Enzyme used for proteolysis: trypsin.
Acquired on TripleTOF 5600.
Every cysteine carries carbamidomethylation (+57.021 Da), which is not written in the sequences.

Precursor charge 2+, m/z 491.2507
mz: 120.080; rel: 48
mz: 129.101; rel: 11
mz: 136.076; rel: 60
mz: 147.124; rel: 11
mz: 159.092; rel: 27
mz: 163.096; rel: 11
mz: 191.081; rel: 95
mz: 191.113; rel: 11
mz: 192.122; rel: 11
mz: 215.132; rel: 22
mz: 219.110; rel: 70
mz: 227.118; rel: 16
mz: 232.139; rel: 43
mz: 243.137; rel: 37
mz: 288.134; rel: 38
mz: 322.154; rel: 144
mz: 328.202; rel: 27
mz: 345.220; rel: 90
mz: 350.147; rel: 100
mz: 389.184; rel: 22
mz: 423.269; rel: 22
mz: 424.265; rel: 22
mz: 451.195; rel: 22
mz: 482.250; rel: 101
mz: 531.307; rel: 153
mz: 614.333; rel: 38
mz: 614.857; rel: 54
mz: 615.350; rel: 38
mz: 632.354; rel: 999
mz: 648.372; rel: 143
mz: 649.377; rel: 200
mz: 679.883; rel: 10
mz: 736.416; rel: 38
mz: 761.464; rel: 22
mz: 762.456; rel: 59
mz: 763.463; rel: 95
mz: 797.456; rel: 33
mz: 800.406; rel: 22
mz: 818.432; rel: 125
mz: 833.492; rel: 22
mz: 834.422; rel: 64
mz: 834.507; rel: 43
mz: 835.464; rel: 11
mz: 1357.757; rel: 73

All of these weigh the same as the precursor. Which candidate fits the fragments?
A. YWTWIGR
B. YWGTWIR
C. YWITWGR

A, i.e. YWTWIGR.

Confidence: 0.99
Explained peaks: [(632.354, "y5"), (531.307, "y4"), (322.154, "a2"), (818.432, "y6"), (482.250, "p-H2O^2"), (350.147, "b2"), (345.220, "y3"), (136.076, "Y immonium"), (232.139, "y2"), (288.134, "internal WT"), (614.333, "y5-H2O"), (159.092, "W immonium"), (328.202, "y3-NH3"), (800.406, "y6-H2O"), (451.195, "b3")]